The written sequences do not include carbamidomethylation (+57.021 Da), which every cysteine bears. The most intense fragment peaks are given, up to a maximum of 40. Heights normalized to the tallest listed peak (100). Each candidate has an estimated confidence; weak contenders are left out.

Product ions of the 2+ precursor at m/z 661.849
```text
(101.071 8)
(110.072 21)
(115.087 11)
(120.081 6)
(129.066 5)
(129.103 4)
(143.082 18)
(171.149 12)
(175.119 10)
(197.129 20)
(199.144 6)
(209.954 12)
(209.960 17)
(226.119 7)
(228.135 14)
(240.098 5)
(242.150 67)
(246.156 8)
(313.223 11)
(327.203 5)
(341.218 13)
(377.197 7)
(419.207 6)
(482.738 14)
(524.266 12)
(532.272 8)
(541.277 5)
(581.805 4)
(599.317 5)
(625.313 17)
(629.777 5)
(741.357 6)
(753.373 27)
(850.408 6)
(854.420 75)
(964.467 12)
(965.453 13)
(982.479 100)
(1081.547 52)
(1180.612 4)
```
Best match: AAVVQTQTFMAR, 99%
Modified residues: none | Monoisotopic mass: 1321.6813 Da | Matched intensity: 82% | Bonds covered: 10 of 11 | Observed mass: 1321.683 Da | Stretches of unproven order: none
Fragment annotation: {"immonium Q": 101.071, "a2+": 115.087, "immonium F": 120.081, "b2+": 143.082, "internal VV-CO": 171.149, "y1+": 175.119, "internal VV": 199.144, "internal VQ": 228.135, "b3+": 242.150, "y2+": 246.156, "a4+": 313.223, "internal VVQ": 327.203, "b4+": 341.218, "y3+": 377.197, "y8-H2O++": 482.738, "y4+": 524.266, "y9-H2O++": 532.272, "y9++": 541.277, "y10-H2O++": 581.805, "y5+": 625.313, "y6+": 753.373, "y7+": 854.420, "y8-H2O+": 964.467, "y8-NH3+": 965.453, "y8+": 982.479, "y9+": 1081.547, "y10+": 1180.612}

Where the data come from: The sample was taken from Homo sapiens. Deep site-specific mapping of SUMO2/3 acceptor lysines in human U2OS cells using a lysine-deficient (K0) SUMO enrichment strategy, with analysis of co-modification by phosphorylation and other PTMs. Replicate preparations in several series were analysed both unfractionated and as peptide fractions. Sample conditions: strain: U2OS; material: cells; method: Q Exactive HF; fraction: F6. The protease here was trypsin. Spectra were acquired by HCD fragmentation.